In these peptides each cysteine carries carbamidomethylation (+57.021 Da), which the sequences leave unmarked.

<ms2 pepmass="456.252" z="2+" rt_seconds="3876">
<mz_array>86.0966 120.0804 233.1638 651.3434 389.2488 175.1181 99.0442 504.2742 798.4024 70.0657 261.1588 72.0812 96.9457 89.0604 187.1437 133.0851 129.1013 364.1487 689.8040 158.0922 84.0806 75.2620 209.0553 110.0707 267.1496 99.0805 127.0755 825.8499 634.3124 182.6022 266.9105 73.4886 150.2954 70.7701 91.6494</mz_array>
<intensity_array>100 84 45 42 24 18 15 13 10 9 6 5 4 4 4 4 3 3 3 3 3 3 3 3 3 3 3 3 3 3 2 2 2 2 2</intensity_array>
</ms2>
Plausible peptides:
1. LFFDTIR - 99%
Molecular formula: C44H66N10O11
Calculated monoisotopic mass: 910.4913 Da
Explained intensity: 78%
Bonds covered: 4 of 6
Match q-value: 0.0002
Protein match: Glycine dehydrogenase (decarboxylating) (gcvP, A0A0K2G6R6)
Protein positions: 388-394
Species: Nitrospira moscoviensis
Neutral mass: 910.489 Da
Fragment annotation:
ion	m/z
immonium L/I	86.0966
immonium F	120.0804
y1-17	158.0922
y1	175.1181
a2	233.1638
b2	261.1588
internal-FDT	364.1487
y3	389.2488
y4	504.2742
y5-17	634.3124
y5	651.3434

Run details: Species of origin: Nitrospira moscoviensis. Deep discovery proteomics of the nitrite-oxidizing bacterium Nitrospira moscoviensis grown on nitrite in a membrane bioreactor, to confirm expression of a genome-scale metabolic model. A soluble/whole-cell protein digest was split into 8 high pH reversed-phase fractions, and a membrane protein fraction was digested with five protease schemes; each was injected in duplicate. The sample: run type: fraction series; strain: M-1; genome: NZ_CP011801.1; material: cells; medium: NOB mineral salts medium with nitrite; setting: membrane bioreactor, steady state; extract: soluble protein fraction, high pH reversed-phase fractionated; fraction: high pH fraction 7. The enzyme used for digestion was trypsin. MS used: Q Exactive.